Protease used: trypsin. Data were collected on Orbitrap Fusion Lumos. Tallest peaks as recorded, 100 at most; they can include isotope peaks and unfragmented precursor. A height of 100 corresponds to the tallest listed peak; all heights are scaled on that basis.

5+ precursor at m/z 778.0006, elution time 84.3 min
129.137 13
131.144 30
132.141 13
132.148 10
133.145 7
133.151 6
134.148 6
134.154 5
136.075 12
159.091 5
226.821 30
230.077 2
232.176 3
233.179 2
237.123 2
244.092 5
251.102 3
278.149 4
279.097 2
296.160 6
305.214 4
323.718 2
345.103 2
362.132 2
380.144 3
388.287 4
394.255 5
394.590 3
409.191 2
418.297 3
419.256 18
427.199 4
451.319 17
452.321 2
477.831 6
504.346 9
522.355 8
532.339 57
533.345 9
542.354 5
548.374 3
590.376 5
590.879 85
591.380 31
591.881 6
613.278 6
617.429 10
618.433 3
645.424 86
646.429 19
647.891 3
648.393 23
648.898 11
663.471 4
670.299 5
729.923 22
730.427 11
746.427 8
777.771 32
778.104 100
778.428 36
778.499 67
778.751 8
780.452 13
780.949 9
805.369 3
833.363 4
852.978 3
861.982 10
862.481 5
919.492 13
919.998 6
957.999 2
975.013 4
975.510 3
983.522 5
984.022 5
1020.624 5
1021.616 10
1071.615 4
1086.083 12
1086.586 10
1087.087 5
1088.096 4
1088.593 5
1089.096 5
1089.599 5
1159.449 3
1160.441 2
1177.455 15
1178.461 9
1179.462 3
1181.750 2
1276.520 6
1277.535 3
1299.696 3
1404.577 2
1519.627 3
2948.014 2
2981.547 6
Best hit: [TMTpro]-NLIPPTMWGYNDDVQDYTYDPEK[TMTpro]AK[TMTpro]
Posterior probability: 99%
Lower-ranked matches: none
Mods: a TMTpro tag on the N-terminus, a TMTpro tag on K23 and a TMTpro tag on K25
Monoisotopic mass: 3884.9753 Da
Mass error: -2.2 ppm
Backbone bonds with an ion: 15 of 24
Observed mass: 3884.967 Da
Residues the ladder does not order: P4-M7, W8-V14
Fragment ions: 645.424 is b3 | 590.879 is y5(2+) | 532.339 is b2 | 591.380 is y5(2+) iso1 | 131.144 is reporter | 648.393 is y6(2+) | 729.923 is y7(2+) | 646.429 is b3 iso1 | 419.256 is b1 | 451.319 is y1 | 919.492 is y10(2+) | 129.137 is reporter | 780.452 is y8(2+) | 132.141 is reporter | 136.075 is imm(Y) | 730.427 is y7(2+) iso1 | 648.898 is y6(2+) iso1 | 861.982 is y9(2+) | 617.429 is a3 | 132.148 is reporter | 533.345 is b2 iso1 | 780.949 is y8(2+) iso1 | 504.346 is a2 | 522.355 is y2 | 133.145 is reporter | 134.148 is reporter | 919.998 is y10(2+) iso1 | 613.278 is int(PPTMW) | 477.831 is y3(2+) | 296.160 is int(PPT) | 591.881 is y5(2+) iso2 | 133.151 is reporter | 394.255 is y5(3+) | 134.154 is reporter | 542.354 is y4(2+) | 159.091 is imm(W) | 244.092 is int(QD) | 984.022 is y11(2+) iso1 | 862.481 is y9(2+) iso1 | 670.299 is int(PPTMWG) | 983.522 is y11(2+) | 278.149 is int(PPT-H2O) | 427.199 is int(PPTM) | 305.214 is tag ion | 975.013 is y11-NH3(2+) | 1071.615 is b7 | 394.590 is y5(3+) iso1 | 975.510 is y11-NH3(2+) iso1 | 380.144 is int(DYT) | 618.433 is a3 iso1 | 251.102 is int(DY-CO) | 852.978 is y9-H2O(2+) | 452.321 is y1 iso1 | 345.103 is int(NDD) | 279.097 is int(DY) | 362.132 is int(DYT-H2O) | 230.077 is int(ND)